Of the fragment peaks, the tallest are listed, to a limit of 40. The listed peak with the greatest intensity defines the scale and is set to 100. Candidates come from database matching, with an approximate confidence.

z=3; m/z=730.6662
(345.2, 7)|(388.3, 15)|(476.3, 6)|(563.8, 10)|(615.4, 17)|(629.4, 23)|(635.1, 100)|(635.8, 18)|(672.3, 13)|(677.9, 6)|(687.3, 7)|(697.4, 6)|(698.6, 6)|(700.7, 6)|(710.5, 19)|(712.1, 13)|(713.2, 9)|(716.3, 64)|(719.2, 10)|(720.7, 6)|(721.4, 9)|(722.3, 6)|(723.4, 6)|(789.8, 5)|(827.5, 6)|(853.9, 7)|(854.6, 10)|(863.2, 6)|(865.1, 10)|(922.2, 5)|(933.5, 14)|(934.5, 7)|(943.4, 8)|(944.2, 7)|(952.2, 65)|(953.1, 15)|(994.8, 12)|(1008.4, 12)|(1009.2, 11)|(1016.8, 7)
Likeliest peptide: not identified

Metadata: Biological source: Trypanosoma brucei brucei TREU927. Recorded for this sample: strain: TREU927; material: affinity-purified mitoribosomal small subunit assembly intermediate. Enzyme used for proteolysis: trypsin. Instrument | LTQ Orbitrap Elite. Fragment masses are of low resolution, good to about 0.5 m/z.